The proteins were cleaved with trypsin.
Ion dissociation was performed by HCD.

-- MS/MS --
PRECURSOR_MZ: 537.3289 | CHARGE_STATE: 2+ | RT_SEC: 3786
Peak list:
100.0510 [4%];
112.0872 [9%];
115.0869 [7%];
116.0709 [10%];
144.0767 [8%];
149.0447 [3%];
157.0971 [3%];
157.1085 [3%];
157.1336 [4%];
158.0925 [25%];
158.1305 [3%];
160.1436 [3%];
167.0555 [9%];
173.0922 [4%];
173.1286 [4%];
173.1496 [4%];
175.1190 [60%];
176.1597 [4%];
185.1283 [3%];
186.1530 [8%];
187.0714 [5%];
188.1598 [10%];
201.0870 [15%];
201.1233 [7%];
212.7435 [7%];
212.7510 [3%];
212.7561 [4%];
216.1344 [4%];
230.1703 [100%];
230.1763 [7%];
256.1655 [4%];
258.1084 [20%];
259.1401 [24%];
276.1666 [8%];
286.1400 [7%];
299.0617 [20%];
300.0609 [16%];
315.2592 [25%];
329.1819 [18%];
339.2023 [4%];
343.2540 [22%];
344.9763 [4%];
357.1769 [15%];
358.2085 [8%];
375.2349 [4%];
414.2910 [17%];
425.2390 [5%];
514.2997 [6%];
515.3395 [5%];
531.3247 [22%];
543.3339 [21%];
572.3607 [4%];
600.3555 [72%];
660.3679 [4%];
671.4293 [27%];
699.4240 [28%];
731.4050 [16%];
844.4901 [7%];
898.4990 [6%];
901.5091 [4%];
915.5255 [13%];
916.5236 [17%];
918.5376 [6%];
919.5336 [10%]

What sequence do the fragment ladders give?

Precursor: m/z 537.3289; charge: 2+; neutral mass: 1072.643 Da.

y ions read from the C-terminal end; the starting point is water plus a proton (19.018):
y1 175.1190: +156.1012 = R
y2 276.1666: +101.0476 = T
y3 375.2349: +99.0683 = V
y? 531.3247: +156.0898 = possibly R, or G + V
y? 660.3679: +129.0432 = E
y? 731.4050: +71.0371 = A
What is left from the last y ion to MH+: 342.25 = L/I with the terminal +229.16

b ions, from the N-terminus, starting at a proton (1.007):
b1 343.2540: +342.2467 = L/I with the terminal +229.16
b2 414.2910: +71.0370 = A
b3 543.3339: +129.0429 = E
b4 600.3555: +57.0216 = G
b5 699.4240: +99.0685 = V
Difference between MH+ less water and the last b ion: 356.22 = an unassigned stretch

Spectrum assigned to [TMT6plex]-IAEGVVTR (calc. 1072.644 Da). The masses do not tell L from I, so that choice is not read from the ladders.

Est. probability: 99%
Interpreted peaks: {"112.09": "imm(R-NH3)", "157.10": "internal GV", "157.11": "y1-H2O", "158.09": "y1-NH3", "173.09": "internal AE-CO", "173.13": "internal VT-CO", "175.12": "y1", "187.07": "internal EG", "201.09": "internal AE", "201.12": "internal VT", "230.17": "tag ion", "256.17": "internal GVV", "258.11": "internal AEG", "259.14": "y2-NH3", "276.17": "y2", "286.14": "internal EGV", "315.26": "a1", "343.25": "b1", "357.18": "internal AEGV", "358.21": "y3-NH3", "375.23": "y3", "414.29": "b2", "514.30": "y5-NH3", "515.34": "a3", "531.32": "y5", "543.33": "b3", "572.36": "a4", "600.36": "b4", "660.37": "y6", "671.43": "a5", "699.42": "b5", "731.41": "y7"}